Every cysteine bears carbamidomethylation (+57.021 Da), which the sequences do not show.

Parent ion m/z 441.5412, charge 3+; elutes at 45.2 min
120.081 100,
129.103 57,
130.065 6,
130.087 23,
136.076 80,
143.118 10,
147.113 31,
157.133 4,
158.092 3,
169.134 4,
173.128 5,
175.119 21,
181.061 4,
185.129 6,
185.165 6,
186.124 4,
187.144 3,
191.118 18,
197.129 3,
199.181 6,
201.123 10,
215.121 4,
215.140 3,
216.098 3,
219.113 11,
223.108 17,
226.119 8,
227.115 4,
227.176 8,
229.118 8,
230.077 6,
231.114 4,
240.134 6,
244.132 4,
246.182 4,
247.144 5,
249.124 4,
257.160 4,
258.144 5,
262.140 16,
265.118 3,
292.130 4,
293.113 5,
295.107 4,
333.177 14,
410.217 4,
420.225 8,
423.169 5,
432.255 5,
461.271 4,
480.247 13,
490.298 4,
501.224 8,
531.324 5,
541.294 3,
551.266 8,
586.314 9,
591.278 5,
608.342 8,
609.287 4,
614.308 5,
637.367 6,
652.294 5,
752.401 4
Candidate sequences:
#1 KQYMYEFADK (prob. 0.99)
Modifications: none
Monoisotopic mass: 1321.6013 Da
Error: +0.4 ppm
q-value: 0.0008
Peaks accounted for:
120.081 100 "b2-H2O²⁺",
129.103 57 "y1-H2O",
130.065 6 "unknown",
130.087 23 "y1-NH3",
136.076 80 "imm Y",
143.118 10 "unknown",
147.113 31 "y1",
157.133 4 "unknown",
158.092 3 "unknown",
169.134 4 "unknown",
173.128 5 "unknown",
175.119 21 "unknown",
181.061 4 "unknown",
185.129 6 "unknown",
185.165 6 "unknown",
186.124 4 "unknown",
187.144 3 "unknown",
191.118 18 "internal-FA-CO",
197.129 3 "unknown",
199.181 6 "unknown",
201.123 10 "unknown",
215.121 4 "unknown",
215.140 3 "unknown",
216.098 3 "unknown",
219.113 11 "internal-FA",
223.108 17 "unknown",
226.119 8 "unknown",
227.115 4 "unknown",
227.176 8 "unknown",
229.118 8 "unknown",
230.077 6 "unknown",
231.114 4 "unknown",
240.134 6 "b2-NH3",
244.132 4 "y2-H2O",
246.182 4 "unknown",
247.144 5 "unknown",
249.124 4 "unknown",
257.160 4 "b2",
258.144 5 "unknown",
262.140 16 "y2",
265.118 3 "internal-YE-CO",
292.130 4 "internal-QY",
293.113 5 "internal-YE",
295.107 4 "unknown",
333.177 14 "y3",
410.217 4 "unknown",
420.225 8 "b3",
423.169 5 "internal-QYM",
432.255 5 "unknown",
461.271 4 "unknown",
480.247 13 "y4",
490.298 4 "unknown",
501.224 8 "unknown",
531.324 5 "unknown",
541.294 3 "unknown",
551.266 8 "b4",
586.314 9 "unknown",
591.278 5 "y5-H2O",
608.342 8 "unknown",
609.287 4 "y5",
614.308 5 "unknown",
637.367 6 "unknown",
652.294 5 "unknown",
752.401 4 "unknown"

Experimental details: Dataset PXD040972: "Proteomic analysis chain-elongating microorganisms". A chain-elongating enrichment culture dominated by Clostridium kluyveri was grown in batch bioreactors with ethanol as the only substrate (or with added acetate or butyrate) to test whether the catabolic stoichiometry shifts, for example to direct ethanol-to-hexanoate conversion. Whole-cell shotgun proteomics compared biomass from the inoculum with samples taken at the start of later metabolic phases of the ethanol-only batch, each injected in technical replicate. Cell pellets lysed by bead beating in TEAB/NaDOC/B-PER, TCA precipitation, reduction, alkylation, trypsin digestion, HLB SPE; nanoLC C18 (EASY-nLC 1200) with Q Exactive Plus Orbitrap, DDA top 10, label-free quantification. Conditions of this sample: organism: Clostridium kluyveri-dominated enrichment culture; material: cell pellet; medium: mineral medium. Protease for the digest: trypsin. Fragmentation type: HCD.